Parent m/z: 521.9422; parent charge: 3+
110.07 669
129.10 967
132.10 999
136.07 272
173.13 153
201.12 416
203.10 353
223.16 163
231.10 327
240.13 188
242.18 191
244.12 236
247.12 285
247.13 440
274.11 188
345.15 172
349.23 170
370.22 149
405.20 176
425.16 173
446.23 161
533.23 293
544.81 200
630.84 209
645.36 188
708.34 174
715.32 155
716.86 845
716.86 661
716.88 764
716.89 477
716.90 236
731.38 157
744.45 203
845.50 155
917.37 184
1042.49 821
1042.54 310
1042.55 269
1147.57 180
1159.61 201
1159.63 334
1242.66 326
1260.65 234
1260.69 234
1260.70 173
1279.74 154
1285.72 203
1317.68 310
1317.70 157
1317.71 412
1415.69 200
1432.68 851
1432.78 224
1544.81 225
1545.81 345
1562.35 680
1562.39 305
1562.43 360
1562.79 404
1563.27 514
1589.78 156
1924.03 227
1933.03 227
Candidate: LKKCATVTENATGDL
Probability: 99%
Other contenders: none close
PTMs: none
Formula: C65H114N18O24S
Mass error: +4.7 ppm
Matched intensity: 30%
Cleavages seen: 9 of 14
Protein: Kunitz-type protease inhibitor 2 (SPINT2, O43291)
Residues: 85-99
Taxon: Homo sapiens
Measured neutral mass: 1562.805 Da
Fragment matches:
y1+ 132.10
b2+ 242.18
y2+ 247.13
int TGD 274.11
int TEN 345.15
y4+ 405.20
b10++ 544.81
b12++ 630.84
b6+ 645.36
b14-NH3++ 708.34
b14++ 716.86
b7+ 744.45
b8+ 845.50
b11+ 1159.61
b12-H2O+ 1242.66
b12+ 1260.65
b13+ 1317.68
b14-NH3+ 1415.69
b14+ 1432.68

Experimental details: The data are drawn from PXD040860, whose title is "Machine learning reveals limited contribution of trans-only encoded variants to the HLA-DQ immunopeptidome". Biological source: Homo sapiens. Recorded for this sample: run type: fraction series; strain: IHW09060; material: HLA-homozygous B lymphoblastoid cells; medium: RPMI with 15% fetal bovine serum and sodium pyruvate; extract: HLA-DQ-bound peptides (SPVL3 antibody affinity eluate); fraction: RP-HPLC fraction 18. Note that the peptides were measured with no protease digestion. Analysis was carried out on TripleTOF 5600.